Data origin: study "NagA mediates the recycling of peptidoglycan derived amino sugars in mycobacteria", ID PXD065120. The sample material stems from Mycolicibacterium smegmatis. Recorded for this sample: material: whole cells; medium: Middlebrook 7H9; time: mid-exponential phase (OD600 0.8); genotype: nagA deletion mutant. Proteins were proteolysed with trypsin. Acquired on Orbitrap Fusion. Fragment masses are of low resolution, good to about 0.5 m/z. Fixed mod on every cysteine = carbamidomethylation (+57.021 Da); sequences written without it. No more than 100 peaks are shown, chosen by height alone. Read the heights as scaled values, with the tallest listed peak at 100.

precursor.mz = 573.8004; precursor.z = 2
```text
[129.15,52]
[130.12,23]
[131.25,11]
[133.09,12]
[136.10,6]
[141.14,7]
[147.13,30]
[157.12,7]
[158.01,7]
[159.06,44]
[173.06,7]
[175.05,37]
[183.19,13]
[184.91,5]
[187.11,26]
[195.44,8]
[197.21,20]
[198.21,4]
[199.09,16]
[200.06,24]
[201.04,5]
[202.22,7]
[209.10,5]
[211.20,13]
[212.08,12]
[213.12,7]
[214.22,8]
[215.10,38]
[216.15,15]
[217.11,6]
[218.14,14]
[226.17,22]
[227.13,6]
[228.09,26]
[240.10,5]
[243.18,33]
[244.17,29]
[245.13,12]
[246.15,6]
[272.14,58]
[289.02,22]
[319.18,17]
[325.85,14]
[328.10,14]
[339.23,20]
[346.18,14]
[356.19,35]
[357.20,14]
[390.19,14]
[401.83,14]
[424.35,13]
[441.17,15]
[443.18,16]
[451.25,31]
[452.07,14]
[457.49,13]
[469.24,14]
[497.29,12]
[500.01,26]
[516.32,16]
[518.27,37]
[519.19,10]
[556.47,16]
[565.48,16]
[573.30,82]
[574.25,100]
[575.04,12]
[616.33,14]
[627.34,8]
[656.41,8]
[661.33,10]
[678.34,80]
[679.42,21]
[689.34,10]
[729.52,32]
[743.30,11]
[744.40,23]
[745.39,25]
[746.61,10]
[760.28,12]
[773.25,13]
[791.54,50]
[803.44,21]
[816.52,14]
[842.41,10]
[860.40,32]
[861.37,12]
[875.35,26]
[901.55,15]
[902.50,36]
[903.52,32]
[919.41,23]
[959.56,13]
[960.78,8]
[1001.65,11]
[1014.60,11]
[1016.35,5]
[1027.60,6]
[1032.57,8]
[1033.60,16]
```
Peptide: LNQLCGAATAK, 99%
Mods: only the fixed ones | Calculated monoisotopic mass: 1145.5863 Da | Mass error: -0.0 ppm | Explained intensity: 28% | Protein match: Putative maltooligosyltrehalose synthase (MSMEG3192, A4ZHS7) | Protein's organism: Mycolicibacterium smegmatis | Precursor neutral mass: 1145.586 Da | Residues the ladder does not order: G6-A7
Interpreted peaks:
m/z 678.34: y7
m/z 129.15: y1-18
m/z 791.54: y8
m/z 518.27: y6
m/z 356.19: b3
m/z 451.25: b4-18
m/z 147.13: y1
m/z 228.09: b2
m/z 200.06: a2 or y2-18
m/z 919.41: y9
m/z 679.42: y7 isotope
m/z 339.23: b3-17
m/z 319.18: y3
m/z 1033.60: y10
m/z 390.19: y4
m/z 469.24: b4
m/z 218.14: y2
m/z 211.20: b2-17
m/z 519.19: y6 isotope
m/z 661.33: y7-17
m/z 1016.35: y10-17